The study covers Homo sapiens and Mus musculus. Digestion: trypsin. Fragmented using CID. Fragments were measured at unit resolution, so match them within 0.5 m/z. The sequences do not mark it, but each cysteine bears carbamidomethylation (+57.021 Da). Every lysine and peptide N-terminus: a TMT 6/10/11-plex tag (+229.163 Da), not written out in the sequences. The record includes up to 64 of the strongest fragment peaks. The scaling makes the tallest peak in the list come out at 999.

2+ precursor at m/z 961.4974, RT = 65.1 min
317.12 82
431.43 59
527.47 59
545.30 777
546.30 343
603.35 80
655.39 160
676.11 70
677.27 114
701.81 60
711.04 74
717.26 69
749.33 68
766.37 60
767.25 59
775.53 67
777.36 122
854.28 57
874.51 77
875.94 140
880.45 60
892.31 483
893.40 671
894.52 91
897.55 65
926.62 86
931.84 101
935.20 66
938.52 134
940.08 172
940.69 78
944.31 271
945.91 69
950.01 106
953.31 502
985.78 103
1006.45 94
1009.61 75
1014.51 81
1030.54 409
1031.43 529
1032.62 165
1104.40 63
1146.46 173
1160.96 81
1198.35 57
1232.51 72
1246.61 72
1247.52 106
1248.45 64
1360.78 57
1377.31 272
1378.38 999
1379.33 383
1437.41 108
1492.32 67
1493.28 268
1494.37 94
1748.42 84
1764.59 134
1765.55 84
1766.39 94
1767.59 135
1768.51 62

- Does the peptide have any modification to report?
  None to report.

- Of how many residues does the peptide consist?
  15 residues.

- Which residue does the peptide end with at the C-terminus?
  R = arginine.

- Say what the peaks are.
  y9 (1030.54), y11 (1246.61), b1 (317.12), b3 (545.30), b5 (777.36), b6 (892.31), b7 (1006.45), b6-H2O (874.51), a5 (749.33), p-NH3^2 (953.31), b3 13C (546.30)

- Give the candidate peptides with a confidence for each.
  SLDMTDNTNSQLVVR
Certainty: 0.99